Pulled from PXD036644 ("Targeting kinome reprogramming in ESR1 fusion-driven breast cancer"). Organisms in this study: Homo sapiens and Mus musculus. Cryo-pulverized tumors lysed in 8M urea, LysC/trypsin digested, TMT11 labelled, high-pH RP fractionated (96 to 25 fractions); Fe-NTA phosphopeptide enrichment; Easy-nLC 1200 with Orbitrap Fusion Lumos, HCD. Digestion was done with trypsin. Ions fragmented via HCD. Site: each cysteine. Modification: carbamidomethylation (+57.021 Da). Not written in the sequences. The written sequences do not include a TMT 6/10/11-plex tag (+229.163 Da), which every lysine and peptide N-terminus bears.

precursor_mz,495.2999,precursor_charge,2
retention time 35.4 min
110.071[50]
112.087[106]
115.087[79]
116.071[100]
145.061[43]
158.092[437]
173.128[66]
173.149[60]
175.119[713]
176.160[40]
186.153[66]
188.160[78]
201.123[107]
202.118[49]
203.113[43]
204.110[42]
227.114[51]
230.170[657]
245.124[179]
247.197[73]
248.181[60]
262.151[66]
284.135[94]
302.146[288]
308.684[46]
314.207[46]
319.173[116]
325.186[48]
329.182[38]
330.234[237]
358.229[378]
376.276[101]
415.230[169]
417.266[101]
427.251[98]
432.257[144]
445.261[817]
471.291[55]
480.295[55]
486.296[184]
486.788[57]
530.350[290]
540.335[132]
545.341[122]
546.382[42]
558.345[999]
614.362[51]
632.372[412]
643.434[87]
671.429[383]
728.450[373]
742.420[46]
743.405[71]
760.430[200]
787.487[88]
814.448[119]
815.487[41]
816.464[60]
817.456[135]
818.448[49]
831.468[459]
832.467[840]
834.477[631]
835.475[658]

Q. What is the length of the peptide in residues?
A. It has 7 residues.

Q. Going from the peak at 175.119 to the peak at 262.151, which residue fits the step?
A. The interval measures 87.032 and matches serine (S), residue mass 87.032.

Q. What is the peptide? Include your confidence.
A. QSLLGSR (confidence 0.99)

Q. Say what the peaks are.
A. 112.087 = imm. R-NH3, 145.061 = int(GS), 158.092 = y1-NH3, 173.128 = int(SL-CO), 175.119 = y1, 201.123 = int(SL), 230.170 = intact tag, 245.124 = y2-NH3, 262.151 = y2, 302.146 = y3-NH3, 314.207 = int(SLL), 319.173 = y3, 330.234 = a1, 358.229 = b1, 415.230 = y4-NH3, 417.266 = a2, 427.251 = b2-H2O, 432.257 = y4, 445.261 = b2, 486.296 = parent-H2O++, 486.788 = parent-NH3++, 530.350 = a3, 540.335 = b3-H2O, 545.341 = y5, 558.345 = b3, 614.362 = y6-H2O, 632.372 = y6, 643.434 = a4, 671.429 = b4, 728.450 = b5, 787.487 = a6, 815.487 = b6

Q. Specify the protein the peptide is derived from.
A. Rho guanine nucleotide exchange factor 2 (ARHGEF2, Q92974, Homo sapiens), residues 132 to 138; number of other genes with the same peptide: 1.

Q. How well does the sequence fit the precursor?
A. The computed m/z is 495.3007; the error is therefore -1.6 ppm.

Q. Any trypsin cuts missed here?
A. There are none.

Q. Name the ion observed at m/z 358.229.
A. m/z 358.229 is identified as b1, representing the first residue (Q), charge 1+.